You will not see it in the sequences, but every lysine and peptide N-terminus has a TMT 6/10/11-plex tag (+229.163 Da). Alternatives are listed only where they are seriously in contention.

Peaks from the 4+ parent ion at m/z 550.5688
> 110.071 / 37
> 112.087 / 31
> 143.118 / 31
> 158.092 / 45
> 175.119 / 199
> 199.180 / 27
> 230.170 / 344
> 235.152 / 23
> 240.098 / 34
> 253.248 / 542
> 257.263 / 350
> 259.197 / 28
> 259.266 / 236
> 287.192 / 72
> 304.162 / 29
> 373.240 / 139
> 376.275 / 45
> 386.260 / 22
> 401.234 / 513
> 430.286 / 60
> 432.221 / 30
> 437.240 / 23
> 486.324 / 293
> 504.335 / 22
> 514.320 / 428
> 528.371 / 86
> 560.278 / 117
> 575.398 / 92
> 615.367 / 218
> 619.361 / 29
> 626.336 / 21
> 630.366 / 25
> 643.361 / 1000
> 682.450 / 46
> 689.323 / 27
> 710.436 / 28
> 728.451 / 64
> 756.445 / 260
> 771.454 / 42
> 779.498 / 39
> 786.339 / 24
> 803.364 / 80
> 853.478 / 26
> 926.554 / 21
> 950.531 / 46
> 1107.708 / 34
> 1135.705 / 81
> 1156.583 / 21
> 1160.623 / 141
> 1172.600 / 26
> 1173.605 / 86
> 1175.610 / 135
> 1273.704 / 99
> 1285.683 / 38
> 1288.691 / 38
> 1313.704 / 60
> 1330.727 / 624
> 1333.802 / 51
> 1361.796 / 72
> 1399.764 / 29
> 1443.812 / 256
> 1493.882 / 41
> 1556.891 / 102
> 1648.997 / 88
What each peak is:
175.119	y1 +R
304.162	y2 +E
432.221	y3 +Q
560.278	y4 +Q
689.323	y5 +E
803.364	y6 +N
1160.623	y7 +K
1273.704	y8 +L
1330.727	y9 +G
1443.812	y10 +L
1556.891	y11 +L
287.192	b1 +G
401.234	b2 +N
514.320	b3 +L
643.361	b4 +E
756.445	b5 +L
926.554	b7 +LG
158.092	y1-NH3
786.339	y6-NH3
1313.704	y9-NH3
626.336	b4-NH3
259.197	a1
373.240	a2
486.324	a3
615.367	a4
728.451	a5
528.371	int. GLK
112.087	Imm-R-NH3
230.170	tag ion
Possible sequences:
1. GNLELLGLKNEQQER (99%)
Modifications: only the fixed ones
Formula: C89[13C]8H165N25[15N]2O30
Mass error: +1.6 ppm
Intensity explained: 68%
Bond coverage: 14 of 14
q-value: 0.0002
Precursor neutral mass: 2198.246 Da

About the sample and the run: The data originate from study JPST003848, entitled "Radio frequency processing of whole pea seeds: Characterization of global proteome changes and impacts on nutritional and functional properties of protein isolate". Species: Lathyrus oleraceus subsp. oleraceus. The peptides result from digestion with trypsin. The data come from Q Exactive.